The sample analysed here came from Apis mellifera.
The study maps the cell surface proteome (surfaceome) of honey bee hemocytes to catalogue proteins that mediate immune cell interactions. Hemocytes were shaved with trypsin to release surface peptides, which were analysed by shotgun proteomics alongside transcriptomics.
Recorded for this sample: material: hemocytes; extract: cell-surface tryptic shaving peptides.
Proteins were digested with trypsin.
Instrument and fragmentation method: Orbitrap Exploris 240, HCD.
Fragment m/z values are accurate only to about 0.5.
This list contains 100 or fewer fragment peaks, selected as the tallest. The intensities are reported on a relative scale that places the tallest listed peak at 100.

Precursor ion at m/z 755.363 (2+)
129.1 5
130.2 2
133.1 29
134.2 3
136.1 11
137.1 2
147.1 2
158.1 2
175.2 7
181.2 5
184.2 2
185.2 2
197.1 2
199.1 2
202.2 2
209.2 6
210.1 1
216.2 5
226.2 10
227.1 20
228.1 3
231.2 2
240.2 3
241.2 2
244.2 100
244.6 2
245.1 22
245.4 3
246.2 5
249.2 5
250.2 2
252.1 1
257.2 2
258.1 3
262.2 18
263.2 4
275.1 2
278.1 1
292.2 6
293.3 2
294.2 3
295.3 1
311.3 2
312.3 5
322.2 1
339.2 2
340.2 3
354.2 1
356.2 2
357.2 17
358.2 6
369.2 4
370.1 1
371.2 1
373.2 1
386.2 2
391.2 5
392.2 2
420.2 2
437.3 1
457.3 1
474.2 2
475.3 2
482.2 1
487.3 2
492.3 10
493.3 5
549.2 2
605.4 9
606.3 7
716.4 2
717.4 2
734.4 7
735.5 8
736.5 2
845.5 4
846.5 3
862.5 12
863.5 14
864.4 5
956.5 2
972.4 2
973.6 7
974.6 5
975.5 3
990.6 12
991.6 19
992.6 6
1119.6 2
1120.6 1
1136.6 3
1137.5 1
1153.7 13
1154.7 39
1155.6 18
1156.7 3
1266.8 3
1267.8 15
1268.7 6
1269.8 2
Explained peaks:
* 175.2 = y1
* 262.2 = y2
* 391.2 = y3
* 492.3 = y4
* 605.4 = y5
* 734.4 = y6
* 862.5 = y7
* 990.6 = y8
* 1153.7 = y9
* 1266.8 = y10
* 244.2 = b2
* 357.2 = b3
* 1119.6 = b9
* 158.1 = y1-NH3
* 845.5 = y7-NH3
* 972.4 = y8-H2O
* 973.6 = y8-NH3
* 1136.6 = y9-NH3
* 226.2 = b2-H2O
* 227.1 = b2-NH3
* 340.2 = b3-NH3
* 216.2 = a2
* 136.1 = immonium Y
* 358.2 = b3 M+1
* 392.2 = y3 M+1
* 974.6 = y8-NH3 M+1
* 1120.6 = b9 M+1
* 1137.5 = y9-NH3 M+1
Proposed peptide: DQIYQQELTESR
Match probability: 99%
PTMs: none
Theoretical neutral mass: 1508.7107 Da
Cleavages seen: 10 of 11
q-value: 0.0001
Species: Apis mellifera